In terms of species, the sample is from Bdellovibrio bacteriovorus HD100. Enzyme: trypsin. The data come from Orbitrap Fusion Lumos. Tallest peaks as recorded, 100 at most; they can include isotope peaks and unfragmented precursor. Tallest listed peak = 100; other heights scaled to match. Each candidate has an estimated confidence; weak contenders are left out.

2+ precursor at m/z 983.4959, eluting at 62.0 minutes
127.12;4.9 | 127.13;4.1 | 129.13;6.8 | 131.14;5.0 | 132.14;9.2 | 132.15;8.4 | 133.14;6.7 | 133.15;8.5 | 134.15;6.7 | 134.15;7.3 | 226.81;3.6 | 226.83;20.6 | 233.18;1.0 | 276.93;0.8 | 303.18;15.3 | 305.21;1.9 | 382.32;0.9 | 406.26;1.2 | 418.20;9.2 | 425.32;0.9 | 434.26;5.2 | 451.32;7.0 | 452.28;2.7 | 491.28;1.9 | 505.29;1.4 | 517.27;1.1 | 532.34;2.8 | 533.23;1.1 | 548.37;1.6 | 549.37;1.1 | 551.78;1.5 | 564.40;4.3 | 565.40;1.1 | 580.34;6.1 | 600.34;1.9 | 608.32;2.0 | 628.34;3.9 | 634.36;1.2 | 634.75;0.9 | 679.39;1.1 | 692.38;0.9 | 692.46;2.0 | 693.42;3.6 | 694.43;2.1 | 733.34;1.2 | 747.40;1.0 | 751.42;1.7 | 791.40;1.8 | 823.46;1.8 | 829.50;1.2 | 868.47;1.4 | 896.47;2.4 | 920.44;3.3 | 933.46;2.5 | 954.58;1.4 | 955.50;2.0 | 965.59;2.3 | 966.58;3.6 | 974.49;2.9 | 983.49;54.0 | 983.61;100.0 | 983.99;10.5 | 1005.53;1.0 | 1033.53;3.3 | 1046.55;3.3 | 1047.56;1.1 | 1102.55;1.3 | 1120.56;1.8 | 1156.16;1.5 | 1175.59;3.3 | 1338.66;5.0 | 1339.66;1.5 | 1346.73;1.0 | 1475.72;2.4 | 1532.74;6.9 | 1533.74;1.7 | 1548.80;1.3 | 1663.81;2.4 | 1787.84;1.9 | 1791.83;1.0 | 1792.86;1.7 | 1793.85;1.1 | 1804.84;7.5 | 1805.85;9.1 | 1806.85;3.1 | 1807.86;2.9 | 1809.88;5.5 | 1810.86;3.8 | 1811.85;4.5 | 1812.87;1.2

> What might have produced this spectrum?
(tmtpro)-EGHYEISLLSDDGAR (99%)

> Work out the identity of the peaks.
reporter ion 127.12 | reporter ion 127.13 | reporter ion 129.13 | reporter ion 131.14 | reporter ion 132.14 | reporter ion 132.15 | reporter ion 133.14 | reporter ion 133.15 | reporter ion 134.15 | reporter ion 134.15 | y3 303.18 | whole tag 305.21 | a1 406.26 | y4 418.20 | b1 434.26 | b2 491.28 | y5 533.23 | b7-H2O 2+ 551.78 | a3 600.34 | b8-H2O 2+ 608.32 | b3 628.34 | y7 733.34 | b4 791.40 | b5 920.44 | y9 933.46 | p-H2O 2+ 974.49 | p 2+ 983.49 | p 2+ iso1 983.99 | a6 1005.53 | b6 1033.53 | y10 1046.55 | y10 iso1 1047.56 | b7-H2O 1102.55 | b7 1120.56 | y11 1175.59 | y12 1338.66 | y12 iso1 1339.66 | b9 1346.73 | y13 1475.72 | y14 1532.74 | y14 iso1 1533.74 | b12 1663.81

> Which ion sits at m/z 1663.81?
That's b12 at m/z 1663.81, in other words the first 12 residues (EGHYEISLLSDD), charge 1+.

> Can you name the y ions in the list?
y3, y4, y5, y7, y9, y10, y11, y12, y13 and y14.

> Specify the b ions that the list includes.
b1, b2, b3, b4, b5, b6, b7, b9 and b12.

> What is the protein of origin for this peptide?
PA14 domain-containing protein (Bd3184, Q6MIH4), residues 163 to 177.